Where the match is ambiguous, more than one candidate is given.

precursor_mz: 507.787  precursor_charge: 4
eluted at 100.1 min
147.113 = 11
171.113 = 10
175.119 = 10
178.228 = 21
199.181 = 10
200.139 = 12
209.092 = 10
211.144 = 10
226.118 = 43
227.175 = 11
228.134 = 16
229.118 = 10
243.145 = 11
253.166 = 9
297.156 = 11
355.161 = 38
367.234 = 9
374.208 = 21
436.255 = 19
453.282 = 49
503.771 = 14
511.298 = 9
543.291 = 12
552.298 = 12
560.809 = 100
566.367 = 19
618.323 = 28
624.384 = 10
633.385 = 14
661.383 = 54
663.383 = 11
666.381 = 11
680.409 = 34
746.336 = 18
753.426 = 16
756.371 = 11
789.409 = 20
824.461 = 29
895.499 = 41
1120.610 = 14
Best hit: NKPIINIDPQAAELNHLK
Assignment confidence: very strong, 99%
Monoisotopic mass: 2027.1164 Da
Share of listed intensity explained: 71%
Backbone bonds with an ion: 12 of 17
Protein: Chromosome-associated kinesin KIF4 (Kif4, P33174)
Location: 339-356
Neutral mass: 2027.119 Da
Order not fixed by the main ion series: N1-K2, P3-I4, P9-Q10, N15-L17
Matched peaks:
ion	m/z
y10^2+	560.809
b4	453.282
b2-17	226.118
y8	895.499
b6	680.409
y7	824.461
y11^2+	618.323
y10^3+	374.208
b5	566.367
b4-17	436.255
y6	753.426
int. IN	228.134
y10	1120.610
y9-17^2+	503.771
int. IN-28	200.139
y10-17^2+	552.298
int. PIINID	666.381
b2	243.145
int. PQA	297.156
int. II	227.175
b6-17	663.383
y1	147.113
y5	624.384
int. ID	229.118
int. PI	211.144
int. II-28	199.181
y4	511.298

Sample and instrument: Sample organism: Mus musculus. Conditions of this sample: strain: TSGFP trophoblast stem cell line; material: trophoblast stem cells; genotype: Tbl1x-3xFlag overexpression; treatment: PD0325901; dose: 3 µM; extract: anti-FLAG co-immunoprecipitation of nuclear extract, on-bead digest; method: Orbitrap Fusion Lumos. Protein cleavage by trypsin. Acquired with HCD fragmentation.